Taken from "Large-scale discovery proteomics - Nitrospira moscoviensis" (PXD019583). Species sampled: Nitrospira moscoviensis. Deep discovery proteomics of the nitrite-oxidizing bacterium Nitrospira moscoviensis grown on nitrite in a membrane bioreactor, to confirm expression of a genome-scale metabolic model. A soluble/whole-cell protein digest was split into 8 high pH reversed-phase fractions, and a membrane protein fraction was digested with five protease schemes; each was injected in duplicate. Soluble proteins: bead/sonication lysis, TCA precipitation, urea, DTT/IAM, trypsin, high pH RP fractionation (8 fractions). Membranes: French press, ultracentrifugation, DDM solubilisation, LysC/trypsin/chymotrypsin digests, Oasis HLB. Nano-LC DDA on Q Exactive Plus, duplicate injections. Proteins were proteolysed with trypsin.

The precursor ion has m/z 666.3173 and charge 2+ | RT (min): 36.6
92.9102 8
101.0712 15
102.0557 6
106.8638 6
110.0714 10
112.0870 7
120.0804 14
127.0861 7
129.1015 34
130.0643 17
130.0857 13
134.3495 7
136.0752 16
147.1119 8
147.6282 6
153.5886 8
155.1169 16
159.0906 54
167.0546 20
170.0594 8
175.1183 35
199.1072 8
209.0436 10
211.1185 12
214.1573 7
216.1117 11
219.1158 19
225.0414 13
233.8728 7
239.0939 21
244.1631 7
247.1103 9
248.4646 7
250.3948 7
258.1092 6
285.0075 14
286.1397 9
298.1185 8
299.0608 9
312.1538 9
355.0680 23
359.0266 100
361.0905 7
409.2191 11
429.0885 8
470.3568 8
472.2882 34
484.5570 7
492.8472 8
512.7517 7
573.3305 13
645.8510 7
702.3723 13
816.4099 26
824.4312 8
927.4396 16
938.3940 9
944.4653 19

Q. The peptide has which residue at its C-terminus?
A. Arginine, written R.

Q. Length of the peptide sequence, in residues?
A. 12 amino acid residues.

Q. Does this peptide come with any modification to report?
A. No, none.

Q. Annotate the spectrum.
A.
y1 +R 175.1183
y4 +PTV 472.2882
y5 +T 573.3305
y6 +E 702.3723
y7 +N 816.4099
y8 +Q 944.4653
y8-NH3 927.4396
imm. Q 101.0712
imm. E 102.0557
imm. R-NH3 112.0870
imm. W 159.0906

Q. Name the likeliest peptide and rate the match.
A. GSGWQNETPTVR (0.99)

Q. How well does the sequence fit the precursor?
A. theoretical_mz=666.3206; error=-4.9 ppm.

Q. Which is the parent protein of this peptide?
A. Sulfatase-modifying factor enzyme-like domain-containing protein (NITMOv2_4526, A0A0K2GIZ1), residues 237 to 248.

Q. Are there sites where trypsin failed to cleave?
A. None present.

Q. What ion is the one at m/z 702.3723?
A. m/z 702.3723 is y6: the last 6 residues (ETPTVR), charge 1+.